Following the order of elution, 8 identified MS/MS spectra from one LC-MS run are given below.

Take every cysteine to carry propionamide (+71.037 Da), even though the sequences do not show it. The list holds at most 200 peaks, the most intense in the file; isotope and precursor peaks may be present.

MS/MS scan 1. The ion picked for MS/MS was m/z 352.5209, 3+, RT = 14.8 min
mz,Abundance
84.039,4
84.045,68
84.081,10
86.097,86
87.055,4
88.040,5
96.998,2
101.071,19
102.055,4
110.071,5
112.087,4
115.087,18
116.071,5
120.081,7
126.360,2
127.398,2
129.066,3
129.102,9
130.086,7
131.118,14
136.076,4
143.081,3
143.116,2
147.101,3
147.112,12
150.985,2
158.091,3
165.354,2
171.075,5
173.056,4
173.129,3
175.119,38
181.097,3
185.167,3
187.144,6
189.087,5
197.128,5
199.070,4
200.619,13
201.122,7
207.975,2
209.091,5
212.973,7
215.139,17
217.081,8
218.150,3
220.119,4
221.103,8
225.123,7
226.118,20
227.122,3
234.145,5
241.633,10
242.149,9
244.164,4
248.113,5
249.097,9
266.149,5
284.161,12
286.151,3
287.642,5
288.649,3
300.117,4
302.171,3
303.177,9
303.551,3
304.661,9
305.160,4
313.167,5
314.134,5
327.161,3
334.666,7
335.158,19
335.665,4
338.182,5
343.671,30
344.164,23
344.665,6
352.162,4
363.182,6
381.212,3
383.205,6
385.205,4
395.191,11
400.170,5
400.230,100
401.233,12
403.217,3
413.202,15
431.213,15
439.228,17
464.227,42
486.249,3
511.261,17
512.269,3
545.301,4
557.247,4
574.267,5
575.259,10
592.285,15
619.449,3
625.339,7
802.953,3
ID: LTSEPQPQR - 98%
Modifications: none | Backbone bonds with an ion: 6 of 8 | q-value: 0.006
Interpreted peaks: 400.230 y_3 | 86.097 imm L/I | 84.045 imm E-H2O | 175.119 y_1 | 101.071 imm Q | 215.139 b_2 | 511.261 y_4-NH3 | 431.213 b_4 | 413.202 b_4-H2O | 200.619 y_3²⁺ | 401.233 y_3 iso1 | 284.161 b_3-H2O | 303.177 y_2 | 304.661 y_5-NH3²⁺ | 201.122 y_3²⁺ iso1 | 625.339 y_5 | 187.144 a_2 | 383.205 y_3-NH3 | 197.128 b_2-H2O | 314.134 SEP internal | 102.055 imm E | 112.087 imm R-NH3 | 305.160 y_5-NH3²⁺ iso1 | 158.091 y_1-NH3 | 286.151 y_2-NH3 | 403.217 a_4 | 512.269 y_4-NH3 iso1 | 302.171 b_3

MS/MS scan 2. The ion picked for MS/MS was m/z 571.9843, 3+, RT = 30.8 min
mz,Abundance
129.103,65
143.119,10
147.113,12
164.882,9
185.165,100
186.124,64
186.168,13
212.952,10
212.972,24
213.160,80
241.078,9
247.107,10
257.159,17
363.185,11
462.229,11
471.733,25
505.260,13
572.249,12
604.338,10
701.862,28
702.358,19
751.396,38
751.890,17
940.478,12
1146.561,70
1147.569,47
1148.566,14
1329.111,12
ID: VLVAGKPAESSAVAASEK - 90%
Modifications: none | Backbone bonds with an ion: 7 of 17 | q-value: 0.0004
Interpreted peaks: 185.165 a_2 | 213.160 b_2 | 1146.561 y_12 | 129.103 y_1-H2O | 186.124 GK internal | 1147.569 y_12 iso1 | 751.396 y_16²⁺ | 701.862 y_15²⁺ | 702.358 y_15²⁺ iso1 | 257.159 AGK internal | 1148.566 y_12 iso2 | 505.260 y_5 | 186.168 a_2 iso1 | 147.113 y_1 | 363.185 y_3 | 604.338 y_6

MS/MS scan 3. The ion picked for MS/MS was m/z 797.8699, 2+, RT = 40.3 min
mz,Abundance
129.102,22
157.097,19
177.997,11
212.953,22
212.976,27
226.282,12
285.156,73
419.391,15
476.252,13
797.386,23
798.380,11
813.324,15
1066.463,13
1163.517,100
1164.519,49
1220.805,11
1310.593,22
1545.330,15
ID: GVQFPSSDAETETAR - 90%
Modifications: none | Backbone bonds with an ion: 4 of 14 | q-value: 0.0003
Interpreted peaks: 1163.517 y_11 | 285.156 b_3 | 1164.519 y_11 iso1 | 129.102 a_2 | 1310.593 y_12 | 157.097 b_2 | 1066.463 y_10

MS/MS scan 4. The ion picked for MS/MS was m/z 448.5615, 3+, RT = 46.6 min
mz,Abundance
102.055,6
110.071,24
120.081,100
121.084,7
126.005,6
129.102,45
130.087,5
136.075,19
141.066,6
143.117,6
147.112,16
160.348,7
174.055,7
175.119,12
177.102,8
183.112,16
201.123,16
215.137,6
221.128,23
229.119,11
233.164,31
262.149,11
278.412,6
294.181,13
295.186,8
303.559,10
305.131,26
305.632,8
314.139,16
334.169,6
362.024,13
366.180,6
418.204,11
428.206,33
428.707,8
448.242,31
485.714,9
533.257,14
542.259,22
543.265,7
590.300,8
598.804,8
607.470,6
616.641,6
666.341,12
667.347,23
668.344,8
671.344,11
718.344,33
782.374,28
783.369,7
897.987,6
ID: FLLDHGADVNSR - 99%
Modifications: none | Backbone bonds with an ion: 8 of 11 | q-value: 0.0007
Interpreted peaks: 120.081 imm F | 718.344 y_7 | 428.206 y_8²⁺ | 233.164 a_2 | 110.071 imm H | 542.259 y_10²⁺ | 201.123 LD-CO internal | 533.257 b_10-NH3²⁺ | 175.119 y_1 | 229.119 LD internal | 262.149 y_2 | 485.714 y_9²⁺ | 428.707 y_8²⁺ iso1 | 590.300 y_5 | 598.804 y_11²⁺ | 121.084 imm F iso1

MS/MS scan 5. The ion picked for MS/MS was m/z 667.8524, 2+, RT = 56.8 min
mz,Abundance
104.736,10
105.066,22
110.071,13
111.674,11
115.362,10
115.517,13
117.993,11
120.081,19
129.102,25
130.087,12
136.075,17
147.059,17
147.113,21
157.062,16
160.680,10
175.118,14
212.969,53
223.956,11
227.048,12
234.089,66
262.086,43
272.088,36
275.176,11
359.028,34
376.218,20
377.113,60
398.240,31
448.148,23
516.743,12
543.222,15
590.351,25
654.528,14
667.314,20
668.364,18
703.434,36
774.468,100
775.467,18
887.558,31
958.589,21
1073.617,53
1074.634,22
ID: SCDALALTLTQK - 99%
Modifications: only the fixed ones | Backbone bonds with an ion: 9 of 11 | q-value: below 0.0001
Interpreted peaks: 774.468 y_7 | 234.089 a_2 | 377.113 b_3 | 1073.617 y_10 | 262.086 b_2 | 703.434 y_6 | 887.558 y_8 | 129.102 y_1-H2O | 590.351 y_5 | 448.148 b_4 | 958.589 y_9 | 147.113 y_1 | 376.218 y_3 | 775.467 y_7 iso1 | 543.222 b_5-H2O | 130.087 y_1-NH3 | 275.176 y_2

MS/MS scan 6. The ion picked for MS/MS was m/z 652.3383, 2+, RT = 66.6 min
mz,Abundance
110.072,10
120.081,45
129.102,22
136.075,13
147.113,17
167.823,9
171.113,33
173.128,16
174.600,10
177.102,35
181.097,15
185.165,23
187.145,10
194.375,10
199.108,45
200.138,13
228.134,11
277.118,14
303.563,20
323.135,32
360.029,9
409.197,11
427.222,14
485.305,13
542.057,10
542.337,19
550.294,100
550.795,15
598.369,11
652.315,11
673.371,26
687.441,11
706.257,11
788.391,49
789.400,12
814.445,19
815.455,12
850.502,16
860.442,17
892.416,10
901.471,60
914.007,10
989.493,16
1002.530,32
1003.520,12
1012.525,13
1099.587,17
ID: GFPTIDMGPQLK - 99%
Modifications: none | Backbone bonds with an ion: 8 of 11 | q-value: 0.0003
Interpreted peaks: 550.294 y_10²⁺ | 901.471 y_8 | 788.391 y_7 | 120.081 imm F | 199.108 PT internal | 177.102 a_2 | 171.113 PT-CO internal | 1002.530 y_9 | 673.371 y_6 | 129.102 y_1-H2O | 542.337 y_5 | 147.113 y_1 | 1099.587 y_10 | 181.097 PT-H2O internal | 550.795 y_10²⁺ iso1 | 427.222 PTID internal | 485.305 y_4 | 789.400 y_7 iso1

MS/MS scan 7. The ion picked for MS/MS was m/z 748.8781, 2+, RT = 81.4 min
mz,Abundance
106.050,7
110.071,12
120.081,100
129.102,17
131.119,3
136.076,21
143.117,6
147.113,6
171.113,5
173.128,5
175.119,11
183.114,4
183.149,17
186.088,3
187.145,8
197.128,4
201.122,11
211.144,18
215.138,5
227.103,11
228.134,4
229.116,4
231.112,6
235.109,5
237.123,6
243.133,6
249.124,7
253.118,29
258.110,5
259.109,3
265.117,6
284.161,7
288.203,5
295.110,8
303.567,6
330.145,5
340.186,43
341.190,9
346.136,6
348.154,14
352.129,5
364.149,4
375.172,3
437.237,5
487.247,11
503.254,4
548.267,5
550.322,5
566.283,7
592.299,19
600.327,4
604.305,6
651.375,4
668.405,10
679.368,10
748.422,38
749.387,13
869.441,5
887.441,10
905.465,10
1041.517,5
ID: YTTVTPELPIEFS - 90%
Modifications: none | Backbone bonds with an ion: 5 of 12 | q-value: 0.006
Interpreted peaks: 120.081 imm F | 340.186 PEL internal | 253.118 y_2 | 136.076 imm Y | 592.299 y_5 | 211.144 LP internal | 183.149 LP-CO internal | 348.154 b_3-H2O | 201.122 TV internal | 227.103 PE internal | 905.465 b_8 | 679.368 PELPIE internal | 341.190 PEL internal iso1 | 106.050 y_1 | 566.283 b_5 | 265.117 b_2 | 237.123 a_2 | 243.133 EL internal | 235.109 y_2-H2O | 215.138 EL-CO internal | 437.237 PELP internal | 548.267 b_5-H2O | 550.322 PELPI internal | 173.128 TV-CO internal | 183.114 TV-H2O internal | 364.149 y_3-H2O

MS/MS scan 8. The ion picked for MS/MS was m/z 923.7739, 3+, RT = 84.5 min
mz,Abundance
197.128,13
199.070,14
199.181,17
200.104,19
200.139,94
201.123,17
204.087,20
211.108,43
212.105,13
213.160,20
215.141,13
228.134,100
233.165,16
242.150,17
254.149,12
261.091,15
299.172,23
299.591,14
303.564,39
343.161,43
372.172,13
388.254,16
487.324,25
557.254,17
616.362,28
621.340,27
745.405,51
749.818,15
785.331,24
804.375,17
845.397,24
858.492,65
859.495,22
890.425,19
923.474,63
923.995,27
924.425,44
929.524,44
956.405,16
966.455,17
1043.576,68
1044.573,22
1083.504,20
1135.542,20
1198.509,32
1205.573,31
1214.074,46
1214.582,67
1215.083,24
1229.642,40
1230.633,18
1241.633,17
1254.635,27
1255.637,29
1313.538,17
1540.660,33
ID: NLDPFNEHSDEELWNALEEVQLK - 90%
Modifications: none | Backbone bonds with an ion: 10 of 22 | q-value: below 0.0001
Interpreted peaks: 228.134 b_2 | 200.139 a_2 | 1043.576 y_9 | 1214.582 y_20²⁺ iso1 | 858.492 y_7 | 745.405 y_6 | 1214.074 y_20²⁺ | 929.524 y_8 | 211.108 b_2-NH3 | 343.161 b_3 | 1229.642 y_10 | 1540.660 b_13 | 1205.573 y_20-NH3²⁺ | 616.362 y_5 | 487.324 y_4 | 1215.083 y_20²⁺ iso2 | 299.172 NAL internal | 1044.573 y_9 iso1 | 859.495 y_7 iso1 | 1083.504 y_18-NH3²⁺ | 242.150 QL internal | 956.405 b_16²⁺ | 388.254 y_3

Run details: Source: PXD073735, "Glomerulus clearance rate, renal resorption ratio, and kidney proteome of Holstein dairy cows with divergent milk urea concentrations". The analysed material came from Bos taurus. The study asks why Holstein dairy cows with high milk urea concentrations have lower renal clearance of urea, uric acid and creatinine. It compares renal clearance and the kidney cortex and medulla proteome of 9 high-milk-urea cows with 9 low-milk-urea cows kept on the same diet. Conditions of this sample: strain: German Holstein; material: kidney cortex and medulla; medium: total mixed ration, 15% crude protein. Protease used: trypsin. Data were collected on Q Exactive HF.